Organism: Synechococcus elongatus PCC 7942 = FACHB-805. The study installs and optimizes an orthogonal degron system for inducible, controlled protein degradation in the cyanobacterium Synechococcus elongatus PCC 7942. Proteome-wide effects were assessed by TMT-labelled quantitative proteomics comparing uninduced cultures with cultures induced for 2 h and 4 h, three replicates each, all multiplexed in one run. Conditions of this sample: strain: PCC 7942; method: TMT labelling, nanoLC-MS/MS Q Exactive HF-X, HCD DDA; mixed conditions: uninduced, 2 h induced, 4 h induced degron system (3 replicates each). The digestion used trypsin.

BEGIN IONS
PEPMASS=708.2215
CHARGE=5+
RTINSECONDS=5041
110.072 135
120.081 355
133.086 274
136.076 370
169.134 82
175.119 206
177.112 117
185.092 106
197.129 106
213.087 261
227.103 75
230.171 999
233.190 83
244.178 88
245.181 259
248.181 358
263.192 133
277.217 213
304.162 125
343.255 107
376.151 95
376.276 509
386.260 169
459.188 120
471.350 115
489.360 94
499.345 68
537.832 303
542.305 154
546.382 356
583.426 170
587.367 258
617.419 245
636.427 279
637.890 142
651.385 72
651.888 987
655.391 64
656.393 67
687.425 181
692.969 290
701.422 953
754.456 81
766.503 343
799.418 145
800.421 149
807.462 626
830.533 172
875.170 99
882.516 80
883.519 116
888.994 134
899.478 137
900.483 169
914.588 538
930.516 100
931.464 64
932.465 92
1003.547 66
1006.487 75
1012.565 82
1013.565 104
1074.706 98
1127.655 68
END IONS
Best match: [TMT6plex]-DATSLK[TMT6plex]VEVPDYTQFLK[TMT6plex]PSLAGIK[TMT6plex] (firm, 99%)
Mods: a TMT 6/10/11-plex tag on the N-terminus, a TMT 6/10/11-plex tag on K6, a TMT 6/10/11-plex tag on K17 and a TMT 6/10/11-plex tag on K24
Calculated monoisotopic mass: 3536.0677 Da
Mass error: +1.0 ppm
Explained intensity: 66%
Bonds covered: 15 of 23
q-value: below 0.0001
Precursor neutral mass: 3536.071 Da
Residues whose order the peaks leave open: D1-K6, P10-D11, P18-L20
Annotated peaks: 120.081 imm F, 136.076 imm Y, 169.134 internal VP-CO, 185.092 internal PS, 197.129 internal VP, 213.087 internal PD, 230.171 tag ion, 245.181 y2(2+), 376.151 internal PDY, 376.276 y1, 471.350 y2-H2O, 489.360 y2, 537.832 b6(2+), 546.382 y3, 587.367 b7(2+), 617.419 y4, 636.427 y8(2+), 651.888 b8(2+), 692.969 y9(2+), 701.422 b9(2+), 766.503 y10(2+), 807.462 b11(2+), 830.533 y11(2+), 875.170 b17(3+), 888.994 b12(2+), 914.588 y7, 930.516 b13-H2O(2+), 1003.547 b14(2+)